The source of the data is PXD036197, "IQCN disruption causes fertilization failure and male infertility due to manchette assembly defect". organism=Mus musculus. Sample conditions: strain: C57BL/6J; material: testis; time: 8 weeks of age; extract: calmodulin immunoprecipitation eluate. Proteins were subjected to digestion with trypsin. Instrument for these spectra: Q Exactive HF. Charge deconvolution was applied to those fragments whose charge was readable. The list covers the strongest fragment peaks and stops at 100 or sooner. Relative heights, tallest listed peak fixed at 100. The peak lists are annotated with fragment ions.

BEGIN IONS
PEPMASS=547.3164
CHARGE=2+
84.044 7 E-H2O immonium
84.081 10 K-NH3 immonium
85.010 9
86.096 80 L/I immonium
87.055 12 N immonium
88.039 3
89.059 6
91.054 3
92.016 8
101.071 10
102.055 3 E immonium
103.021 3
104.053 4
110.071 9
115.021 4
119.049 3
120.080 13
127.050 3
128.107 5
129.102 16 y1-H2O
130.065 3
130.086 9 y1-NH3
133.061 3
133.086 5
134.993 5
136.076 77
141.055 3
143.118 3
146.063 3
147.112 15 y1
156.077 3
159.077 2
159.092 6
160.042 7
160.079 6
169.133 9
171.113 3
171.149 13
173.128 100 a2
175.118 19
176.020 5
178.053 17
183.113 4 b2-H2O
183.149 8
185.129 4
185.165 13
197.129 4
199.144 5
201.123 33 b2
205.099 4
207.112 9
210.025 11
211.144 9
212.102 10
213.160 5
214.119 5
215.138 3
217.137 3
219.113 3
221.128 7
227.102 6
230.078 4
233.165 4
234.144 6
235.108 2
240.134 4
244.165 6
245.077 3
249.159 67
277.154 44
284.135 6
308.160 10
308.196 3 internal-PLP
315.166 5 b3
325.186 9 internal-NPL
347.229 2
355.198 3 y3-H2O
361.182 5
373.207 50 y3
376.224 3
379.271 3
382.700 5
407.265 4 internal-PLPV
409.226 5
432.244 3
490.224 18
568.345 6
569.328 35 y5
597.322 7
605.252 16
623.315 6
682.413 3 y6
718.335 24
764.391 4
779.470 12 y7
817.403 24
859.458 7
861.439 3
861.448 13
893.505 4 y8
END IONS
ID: TVNPLPVPEK
Confidence: 99%
Other possibilities: nothing close
Formula: C50H84N12O15 | Precursor error: +0.3 ppm | Bond coverage: 6 of 9 | Protein match: Centrosomal protein of 72 kDa (Cep72, Q9D3R3) | Species: Mus musculus | Order not shown by the fragments: T1-V2, P6-V7, P8-E9